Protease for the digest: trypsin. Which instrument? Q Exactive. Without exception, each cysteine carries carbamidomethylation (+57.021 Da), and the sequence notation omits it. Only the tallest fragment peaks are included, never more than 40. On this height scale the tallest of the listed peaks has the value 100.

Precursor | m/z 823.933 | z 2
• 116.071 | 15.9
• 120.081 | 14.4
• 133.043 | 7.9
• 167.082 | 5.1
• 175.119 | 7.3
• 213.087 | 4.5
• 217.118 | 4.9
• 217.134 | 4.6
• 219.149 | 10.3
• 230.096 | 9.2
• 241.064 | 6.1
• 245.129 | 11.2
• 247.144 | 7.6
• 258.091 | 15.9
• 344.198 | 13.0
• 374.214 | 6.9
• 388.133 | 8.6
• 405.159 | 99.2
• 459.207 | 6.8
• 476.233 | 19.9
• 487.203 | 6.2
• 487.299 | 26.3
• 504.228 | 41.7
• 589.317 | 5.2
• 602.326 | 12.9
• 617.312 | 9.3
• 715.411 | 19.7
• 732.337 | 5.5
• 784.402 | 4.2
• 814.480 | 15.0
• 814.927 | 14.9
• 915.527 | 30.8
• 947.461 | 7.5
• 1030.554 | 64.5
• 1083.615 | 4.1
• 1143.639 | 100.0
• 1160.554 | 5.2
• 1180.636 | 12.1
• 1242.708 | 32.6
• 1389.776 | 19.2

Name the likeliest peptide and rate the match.
1) CPFVIDTVIDLAQR (0.99)

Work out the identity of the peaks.
y10: 1143.64
b3: 405.16
y9: 1030.55
b4: 504.23
y11: 1242.71
y8: 915.53
y4: 487.30
a4: 476.23
y6: 715.41
y12: 1389.78
b2: 258.09
y7: 814.48
precursor-H2O^2+: 814.93
Imm-F: 120.08
PFV internal: 344.20
y5: 602.33
PF internal: 245.13
FV-CO internal: 219.15
b5: 617.31
a2: 230.10
a1: 133.04
FV internal: 247.14
y1: 175.12
y3: 374.21
b6: 732.34
a5: 589.32
PF-CO internal: 217.13